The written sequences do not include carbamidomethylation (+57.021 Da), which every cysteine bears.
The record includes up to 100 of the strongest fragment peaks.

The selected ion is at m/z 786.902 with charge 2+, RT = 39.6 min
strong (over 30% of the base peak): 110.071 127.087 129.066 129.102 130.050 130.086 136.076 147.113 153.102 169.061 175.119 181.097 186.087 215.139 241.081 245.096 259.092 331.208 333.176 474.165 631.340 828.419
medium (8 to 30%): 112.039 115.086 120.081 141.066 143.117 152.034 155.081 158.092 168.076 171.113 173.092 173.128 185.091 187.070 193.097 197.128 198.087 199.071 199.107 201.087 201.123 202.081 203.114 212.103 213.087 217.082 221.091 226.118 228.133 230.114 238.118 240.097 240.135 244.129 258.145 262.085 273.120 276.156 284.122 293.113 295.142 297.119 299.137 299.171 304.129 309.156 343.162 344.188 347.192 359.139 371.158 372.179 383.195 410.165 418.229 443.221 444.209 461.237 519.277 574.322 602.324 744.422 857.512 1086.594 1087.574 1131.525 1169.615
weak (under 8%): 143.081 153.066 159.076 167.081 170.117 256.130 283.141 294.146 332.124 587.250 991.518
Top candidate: EIPM[Oxidation]NDLIGLQGEK
ID confidence: very high
Elemental formula: C67H113N17O24S; Backbone bonds with an ion: 9 of 13; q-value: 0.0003; Precursor neutral mass: 1571.789 Da; Residues whose order the peaks leave open: E1-M4, N5-D6
Explained peaks: y1-H2O (129.102) | y1-NH3 (130.086) | y1 (147.113) | a2 (215.139) | y2-H2O (258.145) | y2 (276.156) | y3 (333.176) | y4-H2O (443.221) | y4-NH3 (444.209) | y4 (461.237) | y5 (574.322) | y6 (631.340) | y7 (744.422) | y8 (857.512) | y10 (1086.594) | y11-CH4SO (1169.615)

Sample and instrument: Protease: trypsin. The experiment used HCD for fragmentation.